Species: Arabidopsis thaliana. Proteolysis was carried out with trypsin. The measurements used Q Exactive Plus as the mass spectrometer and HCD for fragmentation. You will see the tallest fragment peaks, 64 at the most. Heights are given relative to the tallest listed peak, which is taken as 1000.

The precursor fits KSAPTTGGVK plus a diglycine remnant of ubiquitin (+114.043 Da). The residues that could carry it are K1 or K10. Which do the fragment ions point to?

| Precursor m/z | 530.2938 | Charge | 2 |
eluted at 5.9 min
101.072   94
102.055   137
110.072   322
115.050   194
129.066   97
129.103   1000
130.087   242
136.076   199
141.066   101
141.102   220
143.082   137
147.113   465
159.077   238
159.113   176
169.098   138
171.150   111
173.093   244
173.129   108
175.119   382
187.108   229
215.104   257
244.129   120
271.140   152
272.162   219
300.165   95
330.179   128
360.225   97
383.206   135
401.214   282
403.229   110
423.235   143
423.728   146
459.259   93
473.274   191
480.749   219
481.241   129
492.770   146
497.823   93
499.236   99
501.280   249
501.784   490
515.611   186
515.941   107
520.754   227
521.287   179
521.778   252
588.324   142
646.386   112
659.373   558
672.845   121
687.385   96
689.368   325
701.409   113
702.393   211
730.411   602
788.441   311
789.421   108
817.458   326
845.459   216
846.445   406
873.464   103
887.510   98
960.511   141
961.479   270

There is a fit between y1+ at 147.113, y7+ at 659.373 and y8+ at 730.411 and K1, and none between y1+ at 147.113, y7+ at 659.373 and y8+ at 730.411 and K10. The site is K1, that is, K(+114.04)SAPTTGGVK.

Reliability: firm
Interpreted peaks:
129.103  y1-H2O+
730.411  y8+
659.373  y7+
147.113  y1+
401.214  b3+
521.778  parent-NH3++
130.087  y1-NH3+
521.287  parent-H2O++
383.206  b3-H2O+
481.241  b4-NH3+
330.179  b2+
360.225  y4+
300.165  b5++